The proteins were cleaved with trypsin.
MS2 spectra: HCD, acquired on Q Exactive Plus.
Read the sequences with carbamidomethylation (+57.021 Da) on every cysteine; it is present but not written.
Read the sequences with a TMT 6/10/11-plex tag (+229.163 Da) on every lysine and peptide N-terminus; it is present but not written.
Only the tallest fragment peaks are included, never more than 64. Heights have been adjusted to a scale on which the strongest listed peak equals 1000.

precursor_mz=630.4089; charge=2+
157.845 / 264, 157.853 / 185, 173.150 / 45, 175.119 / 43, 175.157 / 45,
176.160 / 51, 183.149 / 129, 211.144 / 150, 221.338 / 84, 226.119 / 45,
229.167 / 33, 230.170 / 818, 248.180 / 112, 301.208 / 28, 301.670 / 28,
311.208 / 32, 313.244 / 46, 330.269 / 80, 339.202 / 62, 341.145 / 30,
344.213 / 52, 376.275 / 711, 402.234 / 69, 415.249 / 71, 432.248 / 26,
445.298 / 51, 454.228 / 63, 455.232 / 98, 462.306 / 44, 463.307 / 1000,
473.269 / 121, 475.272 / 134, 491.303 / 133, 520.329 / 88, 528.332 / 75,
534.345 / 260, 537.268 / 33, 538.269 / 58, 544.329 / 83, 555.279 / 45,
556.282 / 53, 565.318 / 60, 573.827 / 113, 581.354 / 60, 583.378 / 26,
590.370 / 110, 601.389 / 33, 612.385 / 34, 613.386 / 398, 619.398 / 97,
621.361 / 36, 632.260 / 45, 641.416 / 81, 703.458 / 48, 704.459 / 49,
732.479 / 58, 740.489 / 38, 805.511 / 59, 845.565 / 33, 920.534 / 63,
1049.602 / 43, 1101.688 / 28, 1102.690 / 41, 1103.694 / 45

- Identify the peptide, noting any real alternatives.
  NALIVGSK (0.99)

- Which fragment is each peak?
  463.307: y2, 230.170: tag ion, 376.275: y1, 619.398: y4, 520.329: y3, 641.416: b4, 528.332: b3, 415.249: b2, 732.479: y5, 344.213: b1, 445.298: y2-H2O, 740.489: b5, 845.565: y6, 601.389: y4-H2O

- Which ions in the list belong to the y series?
  y1, y2, y3, y4, y5 and y6.

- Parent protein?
  tRNA-specific 2-thiouridylase MnmA (mnmA, A0ABX6NMF9), residues 304 to 311.

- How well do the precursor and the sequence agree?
  +1.4 ppm, based on a calculated m/z of 630.4080.